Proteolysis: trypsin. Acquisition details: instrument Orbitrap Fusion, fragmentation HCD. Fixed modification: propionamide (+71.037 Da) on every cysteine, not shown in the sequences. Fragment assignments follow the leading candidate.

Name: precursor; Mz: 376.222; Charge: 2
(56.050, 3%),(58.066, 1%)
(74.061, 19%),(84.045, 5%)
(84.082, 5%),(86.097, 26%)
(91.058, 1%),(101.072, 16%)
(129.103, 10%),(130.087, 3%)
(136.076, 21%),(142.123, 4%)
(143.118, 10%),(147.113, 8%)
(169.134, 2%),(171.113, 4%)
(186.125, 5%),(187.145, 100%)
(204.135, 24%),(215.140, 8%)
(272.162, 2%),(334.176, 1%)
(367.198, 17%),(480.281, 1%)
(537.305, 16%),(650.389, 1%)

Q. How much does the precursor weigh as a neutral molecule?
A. Result 750.429 Da; calc: (m/z − 1.00728) × 2.

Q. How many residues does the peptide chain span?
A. Number of residues: 7.

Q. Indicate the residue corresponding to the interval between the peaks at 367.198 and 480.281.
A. The residue mass of leucine or isoleucine (L/I) is 113.084, which matches the gap of 113.083.

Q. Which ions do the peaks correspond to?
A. 187.15 (a2+); 86.10 (imm(L/I)); 204.14 (y2+); 136.08 (imm(Y)); 74.06 (a1+); 367.20 (y3+); 537.31 (y5+); 143.12 (int(LG-CO)); 129.10 (y1-H2O+); 215.14 (b2+); 147.11 (y1+); 186.13 (y2-H2O+); 84.08 (imm(K-NH3)); 171.11 (int(LG)); 130.09 (y1-NH3+); 272.16 (b3+); 480.28 (y4+); 650.39 (y6+); 334.18 (int(GLY))

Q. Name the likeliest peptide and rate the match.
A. TLGLYGK (confidence 98%)

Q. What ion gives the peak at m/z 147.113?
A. The ion observed at m/z 147.113 is y1+. It represents the last residue (K), charge 1+.

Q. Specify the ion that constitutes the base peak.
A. The identity of the m/z 187.145 peak is a2+: the first 2 residues (TL), charge 1+, minus CO.